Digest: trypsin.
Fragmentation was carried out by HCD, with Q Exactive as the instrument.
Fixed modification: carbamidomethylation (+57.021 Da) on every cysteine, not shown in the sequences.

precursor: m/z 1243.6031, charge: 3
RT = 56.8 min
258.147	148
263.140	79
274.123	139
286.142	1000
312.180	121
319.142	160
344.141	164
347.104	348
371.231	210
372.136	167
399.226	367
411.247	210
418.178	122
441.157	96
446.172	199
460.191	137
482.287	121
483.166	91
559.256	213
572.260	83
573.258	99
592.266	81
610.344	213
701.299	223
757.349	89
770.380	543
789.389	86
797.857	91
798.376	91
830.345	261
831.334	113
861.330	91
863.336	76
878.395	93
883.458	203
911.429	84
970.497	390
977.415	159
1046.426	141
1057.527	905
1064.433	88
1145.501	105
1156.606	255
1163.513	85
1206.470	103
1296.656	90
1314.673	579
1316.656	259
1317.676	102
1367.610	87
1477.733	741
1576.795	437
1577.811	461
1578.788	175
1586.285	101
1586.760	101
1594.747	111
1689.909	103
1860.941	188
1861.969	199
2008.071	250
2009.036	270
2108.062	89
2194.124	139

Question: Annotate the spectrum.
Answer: 286.142: b3 | 1057.527: y10 | 1477.733: y14 | 1314.673: y13 | 770.380: y7 | 1577.811: y15 isotope | 1576.795: y15 | 970.497: y9 | 399.226: b4 | 1156.606: y11 | 610.344: y6 | 559.256: b5 | 371.231: a4 | 411.247: y3 | 883.458: y8 | 1860.941: y18 | 372.136: int CPGG | 319.142: int FGN | 258.147: a3 | 274.123: int LC | 2194.124: y21 | 418.178: int GCSL | 482.287: y4 | 312.180: y2 | 1689.909: y16 | 1296.656: y13-H2O | 263.140: int VY

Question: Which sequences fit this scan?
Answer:
  ADVLCPGGCSLEEFSVFGNIVYASVSSICGAAVHR: 99%

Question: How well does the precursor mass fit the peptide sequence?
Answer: m/z (calc) = 1243.5884; error = +11.8 ppm.

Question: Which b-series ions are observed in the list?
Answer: b3, b4 and b5.